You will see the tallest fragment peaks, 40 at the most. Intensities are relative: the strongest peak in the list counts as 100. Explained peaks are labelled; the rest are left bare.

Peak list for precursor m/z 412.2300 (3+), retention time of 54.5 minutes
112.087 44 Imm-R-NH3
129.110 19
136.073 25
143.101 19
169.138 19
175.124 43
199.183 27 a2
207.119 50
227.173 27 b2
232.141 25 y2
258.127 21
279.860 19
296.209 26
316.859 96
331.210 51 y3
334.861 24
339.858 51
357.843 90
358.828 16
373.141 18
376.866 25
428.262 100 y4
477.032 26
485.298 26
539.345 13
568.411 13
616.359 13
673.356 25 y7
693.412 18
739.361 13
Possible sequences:
1. LISFTGSTPVGR, probable
Mods: none | Precursor error: -2.9 ppm | Matched intensity: 30% | Cleavages seen: 5 of 11 | From protein: Vanillin dehydrogenase (vdh, Q8NMB0) | Residues: 229-240 | Species: Corynebacterium glutamicum | Precursor neutral mass: 1233.668 Da

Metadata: Sample: Corynebacterium glutamicum ATCC 13032. The sample: strain: ATCC 13032; genotype: wild type; material: cells; medium: glucose minimal medium; time: late exponential phase; treatment: regular iron; dose: 36 µM iron. The protease used was trypsin. The experiment used TripleTOF 6600 as its mass spectrometer.